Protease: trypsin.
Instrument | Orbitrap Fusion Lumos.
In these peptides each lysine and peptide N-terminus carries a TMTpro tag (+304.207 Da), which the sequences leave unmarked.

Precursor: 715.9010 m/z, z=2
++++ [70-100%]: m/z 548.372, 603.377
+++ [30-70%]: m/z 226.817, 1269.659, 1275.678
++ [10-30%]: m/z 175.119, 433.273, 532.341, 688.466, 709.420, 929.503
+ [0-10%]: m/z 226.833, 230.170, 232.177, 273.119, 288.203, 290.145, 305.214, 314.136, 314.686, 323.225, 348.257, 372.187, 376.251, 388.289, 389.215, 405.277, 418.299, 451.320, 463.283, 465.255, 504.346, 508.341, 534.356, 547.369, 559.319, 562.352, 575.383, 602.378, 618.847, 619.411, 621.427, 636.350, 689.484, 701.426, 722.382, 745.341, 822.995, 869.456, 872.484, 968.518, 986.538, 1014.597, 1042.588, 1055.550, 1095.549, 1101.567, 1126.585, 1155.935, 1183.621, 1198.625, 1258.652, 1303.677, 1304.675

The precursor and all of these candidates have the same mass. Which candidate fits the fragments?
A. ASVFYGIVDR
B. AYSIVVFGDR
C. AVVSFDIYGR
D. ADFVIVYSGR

Candidate A.

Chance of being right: 99%
Fragment annotation: 175.119 y1; 273.119 y2-NH3; 290.145 y2; 305.214 cleaved tag; 348.257 a1; 372.187 y3-NH3; 376.251 b1; 389.215 y3; 463.283 b2; 534.356 a3; 559.319 y5; 562.352 b3; 709.420 b4; 722.382 y6; 869.456 y7; 872.484 b5; 929.503 b6; 968.518 y8; 1014.597 a7; 1042.588 b7; 1055.550 y9